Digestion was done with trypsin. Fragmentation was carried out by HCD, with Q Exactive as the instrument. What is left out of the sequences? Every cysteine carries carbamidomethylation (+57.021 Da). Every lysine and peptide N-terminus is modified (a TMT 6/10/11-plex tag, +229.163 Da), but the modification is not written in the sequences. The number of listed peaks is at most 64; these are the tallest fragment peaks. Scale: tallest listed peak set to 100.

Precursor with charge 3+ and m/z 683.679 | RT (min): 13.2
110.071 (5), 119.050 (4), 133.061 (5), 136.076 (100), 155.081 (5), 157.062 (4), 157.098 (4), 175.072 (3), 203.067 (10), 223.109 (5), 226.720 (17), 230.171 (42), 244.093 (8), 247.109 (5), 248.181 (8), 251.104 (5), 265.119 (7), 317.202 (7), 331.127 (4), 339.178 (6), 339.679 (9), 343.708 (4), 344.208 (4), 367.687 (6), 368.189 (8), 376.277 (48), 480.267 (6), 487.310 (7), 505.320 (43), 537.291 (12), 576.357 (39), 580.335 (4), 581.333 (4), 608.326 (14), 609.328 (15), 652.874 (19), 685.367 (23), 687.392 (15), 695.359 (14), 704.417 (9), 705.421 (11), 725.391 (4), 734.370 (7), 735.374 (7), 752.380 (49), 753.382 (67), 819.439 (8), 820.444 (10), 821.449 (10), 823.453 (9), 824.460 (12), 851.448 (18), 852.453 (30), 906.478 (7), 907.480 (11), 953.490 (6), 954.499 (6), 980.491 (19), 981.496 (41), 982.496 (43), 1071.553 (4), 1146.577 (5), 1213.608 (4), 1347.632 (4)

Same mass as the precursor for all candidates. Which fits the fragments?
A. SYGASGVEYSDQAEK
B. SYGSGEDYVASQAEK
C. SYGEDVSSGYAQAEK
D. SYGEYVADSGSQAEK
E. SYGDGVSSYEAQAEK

Final answer: A, SYGASGVEYSDQAEK. Matched b and y ions stand at 14 for A, 7 for B, 7 for C, 7 for D and 8 for E.

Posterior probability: 0.90
Annotated peaks:
y1: 376.277
y2: 505.320
y3: 576.357
y4: 704.417
y5: 819.439
y6: 906.478
b1: 317.202
b2: 480.267
b3: 537.291
b4: 608.326
b5: 695.359
b6: 752.380
b7: 851.448
b8: 980.491
y2-H2O: 487.310
y4-NH3: 687.392
y4-H2O(2+): 343.708
b6-H2O: 734.370
a4: 580.335
a7: 823.453
GV internal: 157.098
SD-CO internal: 175.072
SD internal: 203.067
YS-CO internal: 223.109
DQ internal: 244.093
YS internal: 251.104
SDQ internal: 331.127
Imm-Y: 136.076
intact tag: 230.171